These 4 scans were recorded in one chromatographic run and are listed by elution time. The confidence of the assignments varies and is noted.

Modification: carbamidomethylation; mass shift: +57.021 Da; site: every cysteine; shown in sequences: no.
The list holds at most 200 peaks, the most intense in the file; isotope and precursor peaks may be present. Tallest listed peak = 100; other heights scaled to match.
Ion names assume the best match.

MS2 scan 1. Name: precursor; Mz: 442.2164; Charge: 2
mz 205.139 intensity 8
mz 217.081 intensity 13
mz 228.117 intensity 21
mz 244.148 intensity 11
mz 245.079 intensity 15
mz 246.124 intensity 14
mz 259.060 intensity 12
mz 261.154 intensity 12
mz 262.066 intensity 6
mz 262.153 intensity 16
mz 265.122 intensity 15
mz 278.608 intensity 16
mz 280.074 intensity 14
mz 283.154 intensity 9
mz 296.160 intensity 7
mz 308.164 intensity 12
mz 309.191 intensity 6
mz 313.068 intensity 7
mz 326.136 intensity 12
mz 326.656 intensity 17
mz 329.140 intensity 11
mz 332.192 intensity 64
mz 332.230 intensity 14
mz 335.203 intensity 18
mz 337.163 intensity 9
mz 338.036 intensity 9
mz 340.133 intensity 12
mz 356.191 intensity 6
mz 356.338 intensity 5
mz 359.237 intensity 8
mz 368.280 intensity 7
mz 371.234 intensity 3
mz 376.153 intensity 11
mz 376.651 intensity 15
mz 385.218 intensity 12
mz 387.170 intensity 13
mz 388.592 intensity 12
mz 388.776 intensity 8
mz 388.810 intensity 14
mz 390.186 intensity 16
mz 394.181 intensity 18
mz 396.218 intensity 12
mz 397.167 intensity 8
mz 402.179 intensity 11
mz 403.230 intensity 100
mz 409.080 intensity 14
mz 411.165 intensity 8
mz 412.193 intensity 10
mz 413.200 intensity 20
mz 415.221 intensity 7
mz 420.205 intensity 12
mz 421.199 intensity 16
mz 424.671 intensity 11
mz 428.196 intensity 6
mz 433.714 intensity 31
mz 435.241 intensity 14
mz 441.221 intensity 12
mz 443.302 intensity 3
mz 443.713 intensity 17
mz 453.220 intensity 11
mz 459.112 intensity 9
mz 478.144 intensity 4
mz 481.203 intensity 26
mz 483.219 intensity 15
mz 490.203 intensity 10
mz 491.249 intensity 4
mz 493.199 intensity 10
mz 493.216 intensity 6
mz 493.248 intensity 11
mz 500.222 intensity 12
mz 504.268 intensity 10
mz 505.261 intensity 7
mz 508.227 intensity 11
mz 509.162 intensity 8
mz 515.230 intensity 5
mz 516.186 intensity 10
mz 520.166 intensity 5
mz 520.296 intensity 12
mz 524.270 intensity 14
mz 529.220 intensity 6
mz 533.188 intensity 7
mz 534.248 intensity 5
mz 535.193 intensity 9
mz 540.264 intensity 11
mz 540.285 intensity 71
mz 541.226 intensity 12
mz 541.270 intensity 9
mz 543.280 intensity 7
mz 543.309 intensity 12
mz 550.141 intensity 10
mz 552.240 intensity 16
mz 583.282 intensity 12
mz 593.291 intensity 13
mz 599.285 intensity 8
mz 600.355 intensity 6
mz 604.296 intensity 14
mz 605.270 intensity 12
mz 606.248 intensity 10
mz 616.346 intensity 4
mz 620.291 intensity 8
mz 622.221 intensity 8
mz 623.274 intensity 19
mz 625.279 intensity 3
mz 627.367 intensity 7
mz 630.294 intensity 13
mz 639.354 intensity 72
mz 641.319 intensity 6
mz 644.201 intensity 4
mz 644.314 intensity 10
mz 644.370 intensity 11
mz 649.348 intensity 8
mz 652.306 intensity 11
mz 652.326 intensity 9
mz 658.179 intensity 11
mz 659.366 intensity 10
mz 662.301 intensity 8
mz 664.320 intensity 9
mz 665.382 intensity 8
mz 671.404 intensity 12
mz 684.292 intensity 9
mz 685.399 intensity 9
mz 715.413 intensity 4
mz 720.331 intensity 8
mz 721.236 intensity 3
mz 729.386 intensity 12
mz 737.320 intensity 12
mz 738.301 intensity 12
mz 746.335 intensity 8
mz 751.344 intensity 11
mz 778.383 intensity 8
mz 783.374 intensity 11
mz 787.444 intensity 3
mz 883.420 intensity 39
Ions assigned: 261.15 y3 +GGK, 332.19 y4 +A, 403.23 y5 +A, 540.29 y6 +H, 639.35 y7 +V, 245.08 b2 +DE, 481.20 b4 +VH, 552.24 b5 +A, 623.27 b6 +A, 737.32 b8 +GG, 326.14 b3-H2O, 605.27 b6-H2O, 662.30 b7-H2O, 217.08 a2, 883.42 prec, 337.16 int(HAAG)
Sequences that fit:
- DEVHAAGGK | 99%
Modifications: none | Mass error: -1.5 ppm | Cleavages seen: 6 of 8 | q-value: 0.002 | Protein's organism: Caulobacter vibrioides | Termini: one end was not made by the enzyme

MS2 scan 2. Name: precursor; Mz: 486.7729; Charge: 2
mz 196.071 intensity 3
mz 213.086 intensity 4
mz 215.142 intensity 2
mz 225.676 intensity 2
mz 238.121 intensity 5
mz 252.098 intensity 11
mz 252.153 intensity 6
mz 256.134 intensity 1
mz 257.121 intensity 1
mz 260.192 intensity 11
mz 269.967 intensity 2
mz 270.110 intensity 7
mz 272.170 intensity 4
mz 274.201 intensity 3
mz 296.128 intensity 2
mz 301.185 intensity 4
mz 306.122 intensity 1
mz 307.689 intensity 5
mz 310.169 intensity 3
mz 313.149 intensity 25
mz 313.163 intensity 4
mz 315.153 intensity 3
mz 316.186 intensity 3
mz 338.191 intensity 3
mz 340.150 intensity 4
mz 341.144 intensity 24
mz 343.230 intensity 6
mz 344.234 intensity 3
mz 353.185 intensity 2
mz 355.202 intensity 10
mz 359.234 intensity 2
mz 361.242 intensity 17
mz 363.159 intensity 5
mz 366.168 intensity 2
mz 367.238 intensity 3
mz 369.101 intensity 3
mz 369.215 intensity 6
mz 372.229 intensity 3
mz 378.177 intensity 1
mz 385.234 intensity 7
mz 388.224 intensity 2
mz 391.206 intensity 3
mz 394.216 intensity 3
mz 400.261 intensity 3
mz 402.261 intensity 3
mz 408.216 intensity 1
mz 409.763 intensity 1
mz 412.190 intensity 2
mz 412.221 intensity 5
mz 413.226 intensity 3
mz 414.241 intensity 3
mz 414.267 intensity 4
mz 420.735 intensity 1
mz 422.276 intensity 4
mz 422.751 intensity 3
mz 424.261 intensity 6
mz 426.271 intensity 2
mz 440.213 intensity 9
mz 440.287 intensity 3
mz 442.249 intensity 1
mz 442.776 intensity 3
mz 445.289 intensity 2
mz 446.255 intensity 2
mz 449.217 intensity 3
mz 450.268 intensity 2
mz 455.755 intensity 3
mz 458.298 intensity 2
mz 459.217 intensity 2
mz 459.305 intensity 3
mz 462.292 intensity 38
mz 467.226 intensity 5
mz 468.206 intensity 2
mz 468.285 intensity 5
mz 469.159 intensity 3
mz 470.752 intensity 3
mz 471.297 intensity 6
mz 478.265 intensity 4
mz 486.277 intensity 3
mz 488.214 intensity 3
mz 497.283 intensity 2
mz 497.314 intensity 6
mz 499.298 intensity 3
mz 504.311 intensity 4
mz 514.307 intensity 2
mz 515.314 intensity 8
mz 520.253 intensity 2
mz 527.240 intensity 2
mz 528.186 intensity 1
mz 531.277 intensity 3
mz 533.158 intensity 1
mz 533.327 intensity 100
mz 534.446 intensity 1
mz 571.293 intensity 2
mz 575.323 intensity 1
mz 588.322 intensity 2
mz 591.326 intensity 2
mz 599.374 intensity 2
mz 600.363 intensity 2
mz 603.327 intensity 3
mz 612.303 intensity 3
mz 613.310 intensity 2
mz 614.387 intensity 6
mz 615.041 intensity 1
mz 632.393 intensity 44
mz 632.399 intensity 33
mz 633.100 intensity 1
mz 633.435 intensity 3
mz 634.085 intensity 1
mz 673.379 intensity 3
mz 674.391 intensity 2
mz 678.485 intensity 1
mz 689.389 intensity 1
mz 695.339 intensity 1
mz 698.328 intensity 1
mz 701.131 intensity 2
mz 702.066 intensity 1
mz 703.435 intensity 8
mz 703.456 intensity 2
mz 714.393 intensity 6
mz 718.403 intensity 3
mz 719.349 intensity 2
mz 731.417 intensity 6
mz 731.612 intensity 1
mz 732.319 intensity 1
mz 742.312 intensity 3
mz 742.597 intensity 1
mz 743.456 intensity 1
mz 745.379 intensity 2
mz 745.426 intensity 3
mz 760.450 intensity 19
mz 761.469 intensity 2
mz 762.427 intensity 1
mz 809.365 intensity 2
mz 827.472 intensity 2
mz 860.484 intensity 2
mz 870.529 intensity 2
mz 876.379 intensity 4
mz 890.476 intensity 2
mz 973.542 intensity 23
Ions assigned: 260.19 y2 +LK, 361.24 y3 +T, 462.29 y4 +T, 533.33 y5 +A, 632.40 y6 +V, 703.44 y7 +A, 760.45 y8 +G, 213.09 b2 +[Glu->pyro-Glu]-ET, 270.11 b3 +G, 341.14 b4 +A, 440.21 b5 +V, 612.30 b7 +AT, 343.23 y3-H2O, 515.31 y5-H2O, 614.39 y6-H2O, 252.10 b3-H2O, 695.34 b8-H2O, 313.15 a4, 412.22 a5, 478.27 prec-NH3^2+, 316.19 int(TTL), 344.23 y3-H2O isotope, 613.31 b7 isotope
Sequences that fit:
- [Glu->pyro-Glu]-ETGAVATTLK | 75%
- other | 25%

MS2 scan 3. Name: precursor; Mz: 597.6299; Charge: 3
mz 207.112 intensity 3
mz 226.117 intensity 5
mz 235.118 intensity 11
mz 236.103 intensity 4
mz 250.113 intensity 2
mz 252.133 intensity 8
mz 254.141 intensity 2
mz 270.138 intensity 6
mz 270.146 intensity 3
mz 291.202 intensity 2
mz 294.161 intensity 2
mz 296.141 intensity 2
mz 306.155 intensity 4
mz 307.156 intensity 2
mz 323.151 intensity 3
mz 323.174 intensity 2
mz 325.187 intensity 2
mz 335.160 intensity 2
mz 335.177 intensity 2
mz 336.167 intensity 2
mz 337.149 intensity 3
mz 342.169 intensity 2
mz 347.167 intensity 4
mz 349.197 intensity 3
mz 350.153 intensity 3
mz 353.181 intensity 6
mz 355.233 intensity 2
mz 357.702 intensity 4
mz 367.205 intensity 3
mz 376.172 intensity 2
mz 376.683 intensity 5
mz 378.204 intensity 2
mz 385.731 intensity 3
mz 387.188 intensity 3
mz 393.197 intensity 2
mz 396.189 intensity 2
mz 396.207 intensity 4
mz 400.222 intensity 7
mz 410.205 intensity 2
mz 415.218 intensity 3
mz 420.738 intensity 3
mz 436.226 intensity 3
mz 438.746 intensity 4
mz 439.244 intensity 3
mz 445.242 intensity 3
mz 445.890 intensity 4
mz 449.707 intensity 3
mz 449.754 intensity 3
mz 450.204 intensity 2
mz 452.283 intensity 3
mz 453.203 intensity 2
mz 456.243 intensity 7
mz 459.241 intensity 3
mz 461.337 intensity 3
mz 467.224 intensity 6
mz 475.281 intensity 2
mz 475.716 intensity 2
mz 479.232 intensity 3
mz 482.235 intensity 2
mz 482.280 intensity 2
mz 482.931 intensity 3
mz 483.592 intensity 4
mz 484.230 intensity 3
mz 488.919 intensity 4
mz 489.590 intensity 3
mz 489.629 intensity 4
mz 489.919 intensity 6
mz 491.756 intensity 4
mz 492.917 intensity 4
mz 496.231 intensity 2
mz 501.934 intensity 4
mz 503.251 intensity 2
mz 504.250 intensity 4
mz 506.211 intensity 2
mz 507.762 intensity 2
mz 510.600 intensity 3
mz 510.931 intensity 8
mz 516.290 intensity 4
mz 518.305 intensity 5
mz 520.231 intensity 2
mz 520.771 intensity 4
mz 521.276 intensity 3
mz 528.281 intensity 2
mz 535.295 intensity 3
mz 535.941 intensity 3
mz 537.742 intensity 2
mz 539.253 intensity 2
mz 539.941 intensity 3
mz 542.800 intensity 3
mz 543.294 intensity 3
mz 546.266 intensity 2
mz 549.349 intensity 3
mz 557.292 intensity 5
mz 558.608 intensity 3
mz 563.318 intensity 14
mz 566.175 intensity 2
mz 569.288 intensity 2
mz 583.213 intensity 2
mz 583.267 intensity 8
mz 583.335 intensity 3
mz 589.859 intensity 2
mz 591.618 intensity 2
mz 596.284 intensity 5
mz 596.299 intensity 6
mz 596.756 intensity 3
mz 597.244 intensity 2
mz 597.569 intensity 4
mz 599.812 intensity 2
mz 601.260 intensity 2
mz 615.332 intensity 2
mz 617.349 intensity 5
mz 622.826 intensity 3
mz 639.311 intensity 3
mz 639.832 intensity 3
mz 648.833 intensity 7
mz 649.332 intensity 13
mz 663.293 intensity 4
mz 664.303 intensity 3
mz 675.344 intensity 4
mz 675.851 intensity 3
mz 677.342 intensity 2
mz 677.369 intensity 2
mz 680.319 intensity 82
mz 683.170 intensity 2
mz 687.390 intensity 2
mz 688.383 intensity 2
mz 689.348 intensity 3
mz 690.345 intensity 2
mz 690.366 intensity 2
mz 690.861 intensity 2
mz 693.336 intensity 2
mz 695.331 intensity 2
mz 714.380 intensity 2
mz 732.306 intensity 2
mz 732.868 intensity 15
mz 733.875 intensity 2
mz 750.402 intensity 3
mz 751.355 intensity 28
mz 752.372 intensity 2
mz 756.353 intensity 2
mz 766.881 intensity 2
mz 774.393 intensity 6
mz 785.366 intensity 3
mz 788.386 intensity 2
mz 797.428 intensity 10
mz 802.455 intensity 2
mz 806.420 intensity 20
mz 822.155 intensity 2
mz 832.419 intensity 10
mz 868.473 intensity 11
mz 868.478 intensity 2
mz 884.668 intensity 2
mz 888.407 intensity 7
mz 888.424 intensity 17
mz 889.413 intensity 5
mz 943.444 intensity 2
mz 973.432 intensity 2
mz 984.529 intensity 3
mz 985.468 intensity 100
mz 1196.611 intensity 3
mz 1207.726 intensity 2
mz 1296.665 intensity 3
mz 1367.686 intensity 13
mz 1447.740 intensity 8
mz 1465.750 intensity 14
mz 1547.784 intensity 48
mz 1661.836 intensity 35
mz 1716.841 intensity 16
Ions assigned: 306.16 y2 +MR, 235.12 y3^2+ +Y, 583.27 y4 +N, 680.32 y5 +P, 751.36 y6 +A, 888.41 y7 +H, 985.47 y8 +P, 1296.67 y11 +TPI, 648.83 y11^2+, 1367.69 y12 +A, 732.87 y13^2+ +P, 488.92 y13^3+, 1547.78 y14 +T[Dehydrated], 774.39 y14^2+, 693.34 b7, 806.42 b8 +I, 520.77 b10^2+ +PH, 663.29 y5-NH3, 639.83 y11-H2O^2+, 675.34 y12-H2O^2+, 1447.74 y13-NH3, 1716.84 y15-NH3, 591.62 prec-H2O^3+, 252.13 int(T[Dehydrated]PA), 270.15 int(PAT), 353.18 int(T[Dehydrated]PAT), 516.29 int(PIPHA), 307.16 y2 isotope, 521.28 b10^2+ isotope, 675.85 y12-H2O^2+ isotope, 889.41 y7 isotope
Sequences that fit:
- GWT[Dehydrated]PATPIPHAPNYMR | 90%
Modifications: dehydration on T3 | Mass error: -2.4 ppm | Cleavages seen: 12 of 15 | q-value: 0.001 | Protein's organism: Caulobacter vibrioides

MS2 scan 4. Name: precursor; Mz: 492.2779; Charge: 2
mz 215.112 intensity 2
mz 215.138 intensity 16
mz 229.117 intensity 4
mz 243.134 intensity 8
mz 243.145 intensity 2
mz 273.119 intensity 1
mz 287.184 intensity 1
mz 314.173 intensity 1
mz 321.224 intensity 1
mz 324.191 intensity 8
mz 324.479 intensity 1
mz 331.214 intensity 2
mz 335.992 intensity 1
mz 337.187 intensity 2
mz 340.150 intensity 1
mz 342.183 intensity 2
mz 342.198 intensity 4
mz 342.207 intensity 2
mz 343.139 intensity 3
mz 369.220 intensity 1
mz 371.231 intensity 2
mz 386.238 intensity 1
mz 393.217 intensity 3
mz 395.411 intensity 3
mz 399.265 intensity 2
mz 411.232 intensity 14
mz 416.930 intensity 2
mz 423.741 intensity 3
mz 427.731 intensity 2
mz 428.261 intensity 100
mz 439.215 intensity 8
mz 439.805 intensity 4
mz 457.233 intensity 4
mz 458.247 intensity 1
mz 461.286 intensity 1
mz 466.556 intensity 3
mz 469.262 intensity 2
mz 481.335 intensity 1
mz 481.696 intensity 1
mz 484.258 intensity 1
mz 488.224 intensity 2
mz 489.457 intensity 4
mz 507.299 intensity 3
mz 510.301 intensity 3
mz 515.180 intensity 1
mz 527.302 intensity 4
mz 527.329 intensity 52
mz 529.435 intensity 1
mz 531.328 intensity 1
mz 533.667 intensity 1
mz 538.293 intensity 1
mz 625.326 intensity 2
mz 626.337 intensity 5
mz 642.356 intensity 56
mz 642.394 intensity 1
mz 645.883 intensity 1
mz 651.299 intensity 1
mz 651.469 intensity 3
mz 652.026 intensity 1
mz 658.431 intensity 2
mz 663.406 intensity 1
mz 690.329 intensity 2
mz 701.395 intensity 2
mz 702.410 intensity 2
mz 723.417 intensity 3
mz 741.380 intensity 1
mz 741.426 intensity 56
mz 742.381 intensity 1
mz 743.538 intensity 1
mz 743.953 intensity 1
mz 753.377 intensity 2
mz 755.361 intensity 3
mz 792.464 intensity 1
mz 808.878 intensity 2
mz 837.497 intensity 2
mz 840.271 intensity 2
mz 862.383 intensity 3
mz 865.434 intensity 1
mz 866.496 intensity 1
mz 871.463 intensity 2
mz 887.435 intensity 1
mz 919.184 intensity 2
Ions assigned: 331.21 y3 +VGR, 428.26 y4 +P, 527.33 y5 +V, 642.36 y6 +D, 741.43 y7 +V, 243.13 b2 +EI, 342.21 b3 +V, 457.23 b4 +D, 215.11 y2-NH3, 411.23 y4-NH3, 510.30 y5-NH3, 625.33 y6-NH3, 723.42 y7-H2O, 837.50 y8-NH3, 324.19 b3-H2O, 439.22 b4-H2O, 538.29 b5-H2O, 215.14 a2, 314.17 int(VDV)
Sequences that fit:
- EIVDVPVGR | 99%
Modifications: none | Mass error: -3.6 ppm | Cleavages seen: 5 of 8 | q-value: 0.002 | Protein's organism: Caulobacter vibrioides | Termini: one end was not made by the enzyme

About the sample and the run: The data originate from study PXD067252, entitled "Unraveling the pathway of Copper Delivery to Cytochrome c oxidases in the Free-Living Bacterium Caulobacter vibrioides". The sample was prepared from Caulobacter vibrioides NA1000. Recorded for this sample: strain: NA1000; material: whole cells. Proteolysis was carried out with trypsin. The mass spectrometer was timsTOF Pro.